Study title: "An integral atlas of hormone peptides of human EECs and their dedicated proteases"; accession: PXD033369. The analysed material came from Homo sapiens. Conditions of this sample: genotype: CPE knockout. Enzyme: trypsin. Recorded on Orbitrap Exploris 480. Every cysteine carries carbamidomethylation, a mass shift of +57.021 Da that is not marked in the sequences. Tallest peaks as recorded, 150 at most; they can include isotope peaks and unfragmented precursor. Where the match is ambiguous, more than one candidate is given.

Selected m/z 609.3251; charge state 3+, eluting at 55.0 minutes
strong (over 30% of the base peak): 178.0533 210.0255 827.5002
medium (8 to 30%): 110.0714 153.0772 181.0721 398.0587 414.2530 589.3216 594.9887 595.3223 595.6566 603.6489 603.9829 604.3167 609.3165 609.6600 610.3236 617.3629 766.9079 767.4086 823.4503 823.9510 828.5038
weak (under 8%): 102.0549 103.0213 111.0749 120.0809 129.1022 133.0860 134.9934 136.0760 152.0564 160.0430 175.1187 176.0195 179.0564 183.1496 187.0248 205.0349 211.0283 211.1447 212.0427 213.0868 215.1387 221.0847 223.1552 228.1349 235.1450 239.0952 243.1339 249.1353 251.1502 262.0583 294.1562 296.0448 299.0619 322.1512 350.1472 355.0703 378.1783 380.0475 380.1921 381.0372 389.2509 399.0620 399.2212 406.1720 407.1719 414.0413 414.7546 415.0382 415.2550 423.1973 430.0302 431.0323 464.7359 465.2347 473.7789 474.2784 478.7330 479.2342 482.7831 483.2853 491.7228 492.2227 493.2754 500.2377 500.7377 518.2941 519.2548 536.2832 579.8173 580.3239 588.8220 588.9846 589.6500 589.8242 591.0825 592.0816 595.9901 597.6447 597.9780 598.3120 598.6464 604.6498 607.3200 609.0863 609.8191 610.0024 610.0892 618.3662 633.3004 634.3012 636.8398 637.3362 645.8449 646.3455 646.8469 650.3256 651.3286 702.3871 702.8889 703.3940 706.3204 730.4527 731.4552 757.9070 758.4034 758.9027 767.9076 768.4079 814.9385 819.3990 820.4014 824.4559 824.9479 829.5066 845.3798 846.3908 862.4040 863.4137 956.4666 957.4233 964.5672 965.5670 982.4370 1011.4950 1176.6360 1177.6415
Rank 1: [Carbamyl]-HLEINPDHPIVETLR
Estimated confidence: fairly confident
Mods: carbamylation on the N-terminus
Chemical formula: C80H128N24O25
Precursor error: +2.9 ppm
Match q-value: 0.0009
Residues whose order the peaks leave open: P6-D7, T13-L14
Peak labels: 175.1187 (y1), 389.2509 (y3), 518.2941 (y4), 617.3629 (y5), 730.4527 (y6), 827.5002 (y7), 414.2530 (y7++), 964.5672 (y8), 482.7831 (y8++), 1176.6360 (y10), 588.8220 (y10++), 645.8449 (y11++), 702.3871 (y12++), 766.9079 (y13++), 823.4503 (y14++), 181.0721 (b1), 294.1562 (b2), 423.1973 (b3), 536.2832 (b4), 650.3256 (b5), 862.4040 (b7), 500.2377 (b8++), 473.7789 (y8-H2O++), 579.8173 (y10-H2O++), 636.8398 (y11-H2O++), 637.3362 (y11-NH3++), 757.9070 (y13-H2O++), 814.9385 (y14-NH3++), 633.3004 (b5-NH3), 845.3798 (b7-NH3), 982.4370 (b8-NH3), 491.7228 (b8-NH3++), 153.0772 (a1), 603.6489 (parent-NH3+++), 183.1496 (int PI-CO), 211.1447 (int PI), 213.0868 (int PD), 215.1387 (int TL), 228.1349 (int IN), 243.1339 (int LE), 350.1472 (int PDH), 102.0549 (imm(E)), 110.0714 (imm(H)), 111.0749 (imm(H) 13C), 414.7546 (y7++ 13C), 415.2550 (y7++ 13C2), 474.2784 (y8-H2O++ 13C), 483.2853 (y8++ 13C), 492.2227 (b8-NH3++ 13C), 500.7377 (b8++ 13C), 580.3239 (y10-H2O++ 13C), 589.3216 (y10++ 13C), 589.8242 (y10++ 13C2), 603.9829 (parent-NH3+++ 13C), 604.3167 (parent-NH3+++ 13C2), 604.6498 (parent-NH3+++ 13C3), 618.3662 (y5 13C), 634.3012 (b5-NH3 13C), 646.3455 (y11++ 13C), 646.8469 (y11++ 13C2), 702.8889 (y12++ 13C), 703.3940 (y12++ 13C2), 731.4552 (y6 13C), 758.4034 (y13-H2O++ 13C), 758.9027 (y13-H2O++ 13C2), 767.4086 (y13++ 13C), 767.9076 (y13++ 13C2), 768.4079 (y13++ 13C3), 823.9510 (y14++ 13C), 824.4559 (y14++ 13C2), 828.5038 (y7 13C), 829.5066 (y7 13C2), 846.3908 (b7-NH3 13C), 863.4137 (b7 13C), 965.5670 (y8 13C), 1177.6415 (y10 13C)